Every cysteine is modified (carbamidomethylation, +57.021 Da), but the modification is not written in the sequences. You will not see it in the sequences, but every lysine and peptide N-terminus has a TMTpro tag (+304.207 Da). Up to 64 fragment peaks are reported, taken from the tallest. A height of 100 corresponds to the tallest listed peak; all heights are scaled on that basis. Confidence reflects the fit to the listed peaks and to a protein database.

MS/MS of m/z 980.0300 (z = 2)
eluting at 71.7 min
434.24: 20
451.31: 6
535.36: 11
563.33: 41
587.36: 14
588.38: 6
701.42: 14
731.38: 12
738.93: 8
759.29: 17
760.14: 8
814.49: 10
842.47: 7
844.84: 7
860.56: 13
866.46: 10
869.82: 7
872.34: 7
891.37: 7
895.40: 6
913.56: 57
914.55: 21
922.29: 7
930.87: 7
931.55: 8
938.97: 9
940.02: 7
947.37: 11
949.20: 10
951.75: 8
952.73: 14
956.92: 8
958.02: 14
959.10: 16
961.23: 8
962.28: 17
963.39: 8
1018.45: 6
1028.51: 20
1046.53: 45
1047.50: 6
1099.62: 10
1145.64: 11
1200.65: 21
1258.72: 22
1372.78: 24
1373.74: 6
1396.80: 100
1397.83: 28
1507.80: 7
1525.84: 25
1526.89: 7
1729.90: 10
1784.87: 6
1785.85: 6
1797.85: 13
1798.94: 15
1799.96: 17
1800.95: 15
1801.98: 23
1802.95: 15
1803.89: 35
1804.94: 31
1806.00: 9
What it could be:
  EEPVTADVINPMALR: firm, 99%
Calculated monoisotopic mass: 1958.0468 Da; Matched intensity: 58%; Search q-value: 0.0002; Protein: U4/U6.U5 tri-snRNP-associated protein 1 (SART1, O43290); Residues: 148-162; Organism: Homo sapiens
Identified fragments: 587.36 (y5), 701.42 (y6 +N), 814.49 (y7 +I), 913.56 (y8 +V), 1099.62 (y10 +AD), 1200.65 (y11 +T), 1396.80 (y13 +PV), 1525.84 (y14 +E), 434.24 (b1 +E), 563.33 (b2 +E), 860.56 (b5 +PVT), 931.55 (b6 +A), 1046.53 (b7 +D), 1145.64 (b8 +V), 1258.72 (b9 +I), 1372.78 (b10 +N), 1784.87 (b14), 1507.80 (y14-H2O), 842.47 (b5-H2O), 535.36 (a2), 731.38 (a4), 1028.51 (y9 or b7-H2O), 588.38 (y5 13C), 914.55 (y8 13C), 1047.50 (b7 13C), 1373.74 (b10 13C), 1397.83 (y13 13C), 1526.89 (y14 13C), 1785.85 (b14 13C)

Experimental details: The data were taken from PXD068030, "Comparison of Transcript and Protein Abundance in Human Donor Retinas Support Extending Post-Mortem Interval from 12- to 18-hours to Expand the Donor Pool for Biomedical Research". The biological material was derived from Homo sapiens. Conditions of this sample: material: retina (macular punch inferior to fovea); mixed in multiplex: post-mortem interval 12 h and 18 h, 7 donors; fraction: high pH fraction 21% acetonitrile. The digestion used trypsin. Spectra from Orbitrap Eclipse, fragmentation method CID. Fragment m/z values are accurate only to about 0.5.